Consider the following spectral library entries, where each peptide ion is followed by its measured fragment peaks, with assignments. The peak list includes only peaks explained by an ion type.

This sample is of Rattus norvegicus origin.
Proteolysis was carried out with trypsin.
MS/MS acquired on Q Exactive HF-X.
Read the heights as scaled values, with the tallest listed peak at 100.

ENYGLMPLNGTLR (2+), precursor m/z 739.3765
#1 770.450(100) "y7"
#2 901.490(39) "y8"
#3 446.170(25) "b4-H2O"
#4 1071.600(22) "y10"
#5 244.090(18) "b2"
#6 389.140(14) "b3-H2O"
#7 226.080(13) "b2-H2O"
#8 1014.570(10) "y9"
#9 1234.660(8) "y11"
#10 753.430(6) "y7-NH3"
#11 464.180(5) "b4"
#12 560.320(5) "y5"
#13 673.400(5) "y6"
#14 385.730(4) "y7(2+)"
Probability correct: 99%

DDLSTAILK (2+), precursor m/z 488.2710
#1 632.400(100) "y6"
#2 231.060(58) "b2"
#3 260.200(49) "y2"
#4 373.210(47) "internal-LSTA"
#5 745.480(44) "y7"
#6 203.070(43) "a2"
#7 545.370(36) "y5"
#8 444.320(18) "y4"
#9 373.280(17) "y3"
#10 344.150(8) "b3"
#11 614.390(6) "y6-H2O"
#12 316.150(5) "a3"
#13 243.170(3) "y2-NH3"
#14 326.140(3) "b3-H2O"
#15 860.510(3) "y8"
#16 413.170(3) "b4-H2O"
Probability correct: 99%